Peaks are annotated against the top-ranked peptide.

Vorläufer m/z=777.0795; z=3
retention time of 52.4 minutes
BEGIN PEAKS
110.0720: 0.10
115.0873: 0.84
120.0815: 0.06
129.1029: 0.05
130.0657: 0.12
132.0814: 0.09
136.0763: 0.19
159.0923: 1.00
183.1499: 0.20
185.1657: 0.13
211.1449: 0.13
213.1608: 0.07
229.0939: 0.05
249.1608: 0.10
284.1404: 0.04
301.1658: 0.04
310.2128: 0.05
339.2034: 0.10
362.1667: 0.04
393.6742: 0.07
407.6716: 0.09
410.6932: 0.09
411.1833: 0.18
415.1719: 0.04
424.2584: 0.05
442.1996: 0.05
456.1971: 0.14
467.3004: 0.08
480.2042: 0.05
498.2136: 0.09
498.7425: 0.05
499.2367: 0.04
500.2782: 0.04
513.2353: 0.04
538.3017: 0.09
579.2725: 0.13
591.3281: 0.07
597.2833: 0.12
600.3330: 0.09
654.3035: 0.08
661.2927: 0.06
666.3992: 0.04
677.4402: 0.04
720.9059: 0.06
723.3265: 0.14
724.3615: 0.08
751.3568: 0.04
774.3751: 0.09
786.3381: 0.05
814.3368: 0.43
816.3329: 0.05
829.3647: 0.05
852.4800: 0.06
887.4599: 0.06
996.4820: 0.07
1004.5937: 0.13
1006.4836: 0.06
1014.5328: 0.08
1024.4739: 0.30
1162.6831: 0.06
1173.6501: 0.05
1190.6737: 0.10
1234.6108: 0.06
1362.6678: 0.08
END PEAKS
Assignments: 411.1833 is b3, 498.2136 is b4, 597.2833 is b5, 654.3035 is b6, 814.3368 is b7, 407.6716 is b7(2+), 456.1971 is b8(2+), 1024.4739 is b9, 1234.6108 is b11, 1362.6678 is b12, 1014.5328 is b18(2+), 284.1404 is y2-18, 480.2042 is b4-18, 579.2725 is b5-18, 786.3381 is a7, 996.4820 is a9, 310.2128 is int PLV, 339.2034 is int PLQ, 415.1719 is int NNW, 424.2584 is int PLVN, 467.3004 is int PLQK, 538.3017 is int PLVNN, 677.4402 is int PLPLQK, 110.0720 is immonium H, 159.0923 is immonium W
Rank 1: C(+57.02)LHSVGC(+57.02)PLPLQKPLVNNWP, 0.90
Calculated monoisotopic mass: 2328.1871 Da
Explained intensity: 48%
Backbone bonds with an ion: 10 of 19
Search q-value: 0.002
Protein match: Phosphoenolpyruvate carboxykinase, cytosolic [GTP] (PCK1, P35558)
Residues: 192-211
Precursor neutral mass: 2328.217 Da
Peptide ends: one end was not made by the enzyme

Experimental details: organism=Homo sapiens. Proteolysis was carried out with trypsin. Setup: Q Exactive, HCD.